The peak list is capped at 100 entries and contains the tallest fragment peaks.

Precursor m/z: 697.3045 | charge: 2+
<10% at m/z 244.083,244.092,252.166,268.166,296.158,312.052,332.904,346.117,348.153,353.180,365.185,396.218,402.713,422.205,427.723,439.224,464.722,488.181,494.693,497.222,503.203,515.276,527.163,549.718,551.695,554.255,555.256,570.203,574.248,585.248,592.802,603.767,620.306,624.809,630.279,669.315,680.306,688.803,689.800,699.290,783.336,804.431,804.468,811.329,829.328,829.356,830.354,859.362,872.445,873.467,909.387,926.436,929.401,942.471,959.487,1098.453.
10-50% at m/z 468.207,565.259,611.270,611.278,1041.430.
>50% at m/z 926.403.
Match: [Gln->pyro-Glu]-QLAGDPMSGDTYR
Confidence in the match: 0.99
Mods: cyclisation to pyroglutamate on the N-terminus
Formula: C58H88N16O22S
Matched intensity: 73%
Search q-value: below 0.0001
Source protein: 30S ribosomal protein S1 (CCNA_03702, A0A0H3CCW5)
Location: 445-457
Protein's organism: Caulobacter vibrioides
Residues the ladder does not order: Q1-L2, M7-S8, T11-R13
Peak labels: {"244.092": "internal AGD", "268.166": "a3", "296.158": "b3", "353.180": "b4", "422.205": "y3-NH3", "439.224": "y3", "468.207": "b5", "488.181": "internal PMSGD", "554.255": "y4", "565.259": "b6", "585.248": "y11 2+", "611.278": "y5", "680.306": "y6-H2O", "688.803": "p-NH3 2+", "783.336": "b8", "811.329": "y7-H2O", "829.356": "y7", "830.354": "y7 M+1", "909.387": "y8-NH3", "926.403": "y8", "1041.430": "y9", "1098.453": "y10"}

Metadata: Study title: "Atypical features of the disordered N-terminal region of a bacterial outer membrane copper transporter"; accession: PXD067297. The sample originates from Caulobacter vibrioides NA1000. Recorded for this sample: strain: NA1000; medium: PYE. The proteins were cleaved with trypsin. The data come from timsTOF Pro.